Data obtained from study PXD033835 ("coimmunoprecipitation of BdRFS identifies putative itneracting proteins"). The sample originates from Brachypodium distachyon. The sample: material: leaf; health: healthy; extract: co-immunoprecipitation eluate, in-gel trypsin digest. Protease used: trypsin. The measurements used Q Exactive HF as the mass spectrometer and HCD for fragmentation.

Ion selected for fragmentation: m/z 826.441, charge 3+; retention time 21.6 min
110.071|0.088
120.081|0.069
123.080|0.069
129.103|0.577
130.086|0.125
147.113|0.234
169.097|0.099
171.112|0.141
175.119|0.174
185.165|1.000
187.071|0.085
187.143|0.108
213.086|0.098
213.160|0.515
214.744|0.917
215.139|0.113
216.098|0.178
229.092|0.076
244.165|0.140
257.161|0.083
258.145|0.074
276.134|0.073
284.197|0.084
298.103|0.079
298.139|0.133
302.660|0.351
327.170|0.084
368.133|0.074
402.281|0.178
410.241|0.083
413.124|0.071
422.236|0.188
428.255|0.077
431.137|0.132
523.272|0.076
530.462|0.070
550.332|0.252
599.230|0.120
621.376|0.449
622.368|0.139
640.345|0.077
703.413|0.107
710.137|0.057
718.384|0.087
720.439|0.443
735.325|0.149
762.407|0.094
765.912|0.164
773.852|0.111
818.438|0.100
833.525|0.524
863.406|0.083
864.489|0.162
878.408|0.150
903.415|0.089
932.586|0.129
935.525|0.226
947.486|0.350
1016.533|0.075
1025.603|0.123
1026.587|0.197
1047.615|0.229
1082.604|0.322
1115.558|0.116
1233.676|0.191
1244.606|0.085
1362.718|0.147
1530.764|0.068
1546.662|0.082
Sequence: LVSQKFEDPAEGEDVLVAKFQK (near certain)
Mods: none; Formula: C112H177N27O36; Bonds covered: 14 of 21; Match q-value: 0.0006; Neutral mass: 2476.301 Da; Residues whose order the peaks leave open: L1-V2, S3-Q4, K5-F6, E7-D8, P9-A10, G12-E13, F20-Q21
Annotated peaks:
y1 147.11
y3 422.24
y4 550.33
y5 621.38
y6 720.44
y7 833.53
y8 932.59
y9 1047.62
y11 1233.68
y12 1362.72
y14^2 765.91
b2 213.16
b4 428.26
b6 703.41
b8 947.49
b10 1115.56
b11 1244.61
y1-H2O 129.10
y1-NH3 130.09
y2-H2O 257.16
y2-NH3 258.15
y18-H2O^2 1016.53
b4-H2O 410.24
a2 185.17
int. PA 169.10
int. VA 171.11
int. EG 187.07
int. DP 213.09
int. SQ 216.10
int. FQ 276.13
int. LVA 284.20
int. PAE 298.14
int. EGED 431.14
int. PAEGED 599.23
imm(F) 120.08
Probably mixed in: VLNDKFASFIDKVR (2+), giving y1 175.12, y3 402.28, y7 864.49, y8 935.53, y9 1082.60